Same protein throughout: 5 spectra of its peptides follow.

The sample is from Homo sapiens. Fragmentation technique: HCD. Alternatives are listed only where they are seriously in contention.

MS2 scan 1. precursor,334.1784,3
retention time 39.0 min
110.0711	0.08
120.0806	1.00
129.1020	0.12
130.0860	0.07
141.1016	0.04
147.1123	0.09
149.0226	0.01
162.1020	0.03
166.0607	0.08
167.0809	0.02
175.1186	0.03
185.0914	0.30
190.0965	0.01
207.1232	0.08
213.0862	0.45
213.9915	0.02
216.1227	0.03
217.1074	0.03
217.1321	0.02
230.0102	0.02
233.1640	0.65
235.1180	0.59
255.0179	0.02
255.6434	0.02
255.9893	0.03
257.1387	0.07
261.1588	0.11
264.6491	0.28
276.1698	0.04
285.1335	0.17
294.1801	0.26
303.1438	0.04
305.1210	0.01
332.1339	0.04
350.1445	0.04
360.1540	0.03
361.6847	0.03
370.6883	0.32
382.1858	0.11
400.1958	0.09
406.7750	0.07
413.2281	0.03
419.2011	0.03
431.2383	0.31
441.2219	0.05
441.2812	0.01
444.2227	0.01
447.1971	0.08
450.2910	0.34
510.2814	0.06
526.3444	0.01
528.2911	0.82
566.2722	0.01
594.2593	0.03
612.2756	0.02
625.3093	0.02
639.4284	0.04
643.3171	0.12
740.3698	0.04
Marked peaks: y1 +K at 147.1123 | y2 +F at 294.1801 | y3 +H at 431.2383 | y3++ at 216.1227 | y4 +P at 528.2911 | y4++ at 264.6491 | y5 +D at 643.3171 | y6 +P at 740.3698 | y6++ at 370.6883 | y7++ +F at 444.2227 | b2 +LF at 261.1588 | y1-H2O at 129.1020 | y1-NH3 at 130.0860 | y2-H2O at 276.1698 | y3-H2O at 413.2281 | y4-H2O at 510.2814 | y5-H2O at 625.3093 | y6-H2O++ at 361.6847 | a2 at 233.1640 | int. PD-CO at 185.0914 | int. PH-CO at 207.1232 | int. PD at 213.0862 | int. PH at 235.1180 | int. HF-CO at 257.1387 | int. HF at 285.1335 | int. DPH at 350.1445 | int. FPD at 360.1540 | int. PHF at 382.1858 | int. PDPH at 447.1971 | immonium H at 110.0711 | immonium F at 120.0806
Ranking:
* LFPDPHFK [firm]

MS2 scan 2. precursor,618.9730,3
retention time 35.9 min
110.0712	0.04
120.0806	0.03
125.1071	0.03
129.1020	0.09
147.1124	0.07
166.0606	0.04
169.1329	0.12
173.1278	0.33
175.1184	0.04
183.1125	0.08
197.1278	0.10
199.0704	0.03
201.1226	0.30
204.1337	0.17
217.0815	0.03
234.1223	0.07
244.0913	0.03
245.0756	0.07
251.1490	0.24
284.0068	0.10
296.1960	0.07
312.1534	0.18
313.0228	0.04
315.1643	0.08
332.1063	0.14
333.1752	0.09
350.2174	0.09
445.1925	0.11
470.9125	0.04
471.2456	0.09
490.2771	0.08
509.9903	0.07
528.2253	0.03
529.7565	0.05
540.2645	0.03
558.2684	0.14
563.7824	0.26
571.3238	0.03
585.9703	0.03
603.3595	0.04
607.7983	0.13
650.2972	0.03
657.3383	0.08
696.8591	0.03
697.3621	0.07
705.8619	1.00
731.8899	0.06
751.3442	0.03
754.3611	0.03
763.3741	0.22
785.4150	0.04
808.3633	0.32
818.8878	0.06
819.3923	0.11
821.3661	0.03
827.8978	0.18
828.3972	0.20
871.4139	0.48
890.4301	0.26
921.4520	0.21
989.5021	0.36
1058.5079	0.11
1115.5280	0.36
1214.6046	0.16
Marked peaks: y1 +K at 147.1124 | y2 +G at 204.1337 | y3 +E at 333.1752 | y6 +STE at 650.2972 | y7 +T at 751.3442 | y8 +G at 808.3633 | y9 +L at 921.4520 | y10 +H at 1058.5079 | y10++ at 529.7565 | y11 +G at 1115.5280 | y11++ at 558.2684 | y12 +V at 1214.6046 | y12++ at 607.7983 | y13++ +V at 657.3383 | y14++ +P at 705.8619 | y15++ +D at 763.3741 | y16++ +E at 827.8978 | y17++ +S at 871.4139 | b2 +LS at 201.1226 | b4 +ED at 445.1925 | y1-H2O at 129.1020 | y3-H2O at 315.1643 | y14-H2O++ at 696.8591 | y16-H2O++ at 818.8878 | b2-H2O at 183.1125 | b3-H2O at 312.1534 | a2 at 173.1278 | int. PV-CO at 169.1329 | int. PV at 197.1278 | int. SE-H2O at 199.0704 | int. SE at 217.0815 | int. ED at 245.0756 | int. HL at 251.1490 | int. PVV at 296.1960 | int. SED at 332.1063 | int. PVVGH at 490.2771 | int. PVVGHL at 603.3595 | immonium H at 110.0712 | y16-H2O++ 13C at 819.3923 | y16++ 13C at 828.3972
Ranking:
* LSEDPVVGHLGTSTEEGK [firm]

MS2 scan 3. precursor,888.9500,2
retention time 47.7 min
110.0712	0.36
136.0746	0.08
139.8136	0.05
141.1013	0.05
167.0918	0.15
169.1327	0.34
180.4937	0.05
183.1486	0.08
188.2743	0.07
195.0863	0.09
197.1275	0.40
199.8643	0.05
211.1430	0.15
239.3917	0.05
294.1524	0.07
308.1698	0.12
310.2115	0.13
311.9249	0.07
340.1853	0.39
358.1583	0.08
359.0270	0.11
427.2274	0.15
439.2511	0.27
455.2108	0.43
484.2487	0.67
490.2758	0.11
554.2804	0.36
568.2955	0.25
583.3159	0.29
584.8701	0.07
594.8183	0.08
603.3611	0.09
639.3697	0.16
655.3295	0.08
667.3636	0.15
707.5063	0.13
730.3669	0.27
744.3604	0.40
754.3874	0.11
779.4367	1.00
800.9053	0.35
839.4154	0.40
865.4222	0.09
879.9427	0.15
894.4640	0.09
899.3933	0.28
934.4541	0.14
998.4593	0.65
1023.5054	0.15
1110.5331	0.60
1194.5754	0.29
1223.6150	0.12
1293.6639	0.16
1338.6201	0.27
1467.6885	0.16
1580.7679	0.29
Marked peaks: y4 at 427.2274 | y5 +G at 484.2487 | y6 +V at 583.3159 | y8 +PV at 779.4367 | y9 +D at 894.4640 | y10 +E at 1023.5054 | y11 +S at 1110.5331 | y12 +L at 1223.6150 | y14 +ED at 1467.6885 | y15 +L at 1580.7679 | y16++ +P at 839.4154 | b2 +VP at 197.1275 | b3 +L at 310.2115 | b4 +E at 439.2511 | b5 +D at 554.2804 | b6 +L at 667.3636 | b7 +S at 754.3874 | b9 +ED at 998.4593 | b11 +PV at 1194.5754 | b12 +V at 1293.6639 | b14++ +GH at 744.3604 | b15++ +L at 800.9053 | b8-H2O at 865.4222 | a2 at 169.1327 | a6 at 639.3697 | parent-H2O++ at 879.9427 | int. GH-CO at 167.0918 | int. PL-CO at 183.1486 | int. GH at 195.0863 | int. PL at 211.1430 | int. VGH at 294.1524 | int. GHL at 308.1698 | int. PLE at 340.1853 | int. LED at 358.1583 | int. PLED at 455.2108 | int. PVVGH at 490.2758 | int. PLEDL at 568.2955 | int. PVVGHL at 603.3611 | int. PLEDLS at 655.3295 | immonium H at 110.0712
Ranking:
* VPLEDLSEDPVVGHLGT [firm]

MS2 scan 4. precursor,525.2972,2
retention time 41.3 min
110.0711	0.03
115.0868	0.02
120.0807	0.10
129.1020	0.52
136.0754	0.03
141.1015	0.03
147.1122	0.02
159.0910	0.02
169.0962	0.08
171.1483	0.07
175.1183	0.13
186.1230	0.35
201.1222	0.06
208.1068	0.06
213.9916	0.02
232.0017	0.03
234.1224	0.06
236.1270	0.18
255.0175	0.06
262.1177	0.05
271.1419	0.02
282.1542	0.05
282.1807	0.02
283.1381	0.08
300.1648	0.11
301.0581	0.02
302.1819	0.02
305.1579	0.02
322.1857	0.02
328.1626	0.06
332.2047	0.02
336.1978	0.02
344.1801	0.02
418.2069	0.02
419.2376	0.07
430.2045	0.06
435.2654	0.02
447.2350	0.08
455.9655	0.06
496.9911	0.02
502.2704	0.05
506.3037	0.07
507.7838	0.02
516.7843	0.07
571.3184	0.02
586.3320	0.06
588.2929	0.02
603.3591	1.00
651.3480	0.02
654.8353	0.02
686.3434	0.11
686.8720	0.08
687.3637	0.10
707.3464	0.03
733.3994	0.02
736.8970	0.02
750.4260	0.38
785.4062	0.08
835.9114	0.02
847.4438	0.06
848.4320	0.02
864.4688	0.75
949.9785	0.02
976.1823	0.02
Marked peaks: y1 +R at 175.1183 | y2 +F at 322.1857 | y3 +I at 435.2654 | y4 +A at 506.3037 | y5 +P at 603.3591 | y5++ at 302.1819 | y6 +F at 750.4260 | y7 +N at 864.4688 | b2 +GK at 186.1230 | b3 +N at 300.1648 | b4 +F at 447.2350 | y2-NH3 at 305.1579 | y5-NH3 at 586.3320 | y6-NH3 at 733.3994 | y7-NH3 at 847.4438 | b2-NH3 at 169.0962 | b3-H2O at 282.1542 | b3-NH3 at 283.1381 | b4-NH3 at 430.2045 | a4 at 419.2376 | parent-NH3++ at 516.7843 | int. NF-CO at 234.1224 | int. NF at 262.1177 | int. PAI at 282.1807 | immonium F at 120.0807
Ranking:
* GKNFPAIFR [firm]

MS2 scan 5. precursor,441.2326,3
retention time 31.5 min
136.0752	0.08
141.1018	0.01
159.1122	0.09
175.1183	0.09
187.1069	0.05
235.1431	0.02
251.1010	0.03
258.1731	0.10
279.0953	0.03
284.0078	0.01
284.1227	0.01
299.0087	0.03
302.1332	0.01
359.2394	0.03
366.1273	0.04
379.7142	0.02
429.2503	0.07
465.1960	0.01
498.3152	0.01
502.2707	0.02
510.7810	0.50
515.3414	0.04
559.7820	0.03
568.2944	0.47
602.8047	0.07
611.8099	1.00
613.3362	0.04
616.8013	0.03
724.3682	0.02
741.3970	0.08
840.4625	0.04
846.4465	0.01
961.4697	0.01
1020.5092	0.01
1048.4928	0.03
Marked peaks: y3 +IRA at 359.2394 | y4 +R at 515.3414 | y4++ at 258.1731 | y6++ +QD at 379.7142 | y7++ +V at 429.2503 | y8++ +Y at 510.7810 | y9++ +D at 568.2944 | y10++ +S at 611.8099 | b2 +VS at 187.1069 | b3 +D at 302.1332 | b4 +Y at 465.1960 | y4-NH3 at 498.3152 | y5-NH3 at 613.3362 | y6-NH3 at 741.3970 | y7-NH3 at 840.4625 | y8-NH3++ at 502.2707 | y9-NH3++ at 559.7820 | y10-H2O++ at 602.8047 | b3-H2O at 284.1227 | a2 at 159.1122 | int. DY-CO at 251.1010 | int. DY at 279.0953 | int. SDY at 366.1273 | immonium Y at 136.0752
Ranking:
* VSDYVQDRIRA [firm]

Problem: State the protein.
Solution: tRNA (guanine-N(7)-)-methyltransferase (METTL1, Q9UBP6).

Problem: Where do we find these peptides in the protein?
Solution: VSDYVQDRIRA (112-122), LFPDPHFK (160-167), VPLEDLSEDPVVGHLGT (220-236), LSEDPVVGHLGTSTEEGK (225-242), GKNFPAIFR (249-257).

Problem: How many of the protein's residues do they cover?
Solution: Of the 276 residues in the protein, the peptides cover 51, or 18%.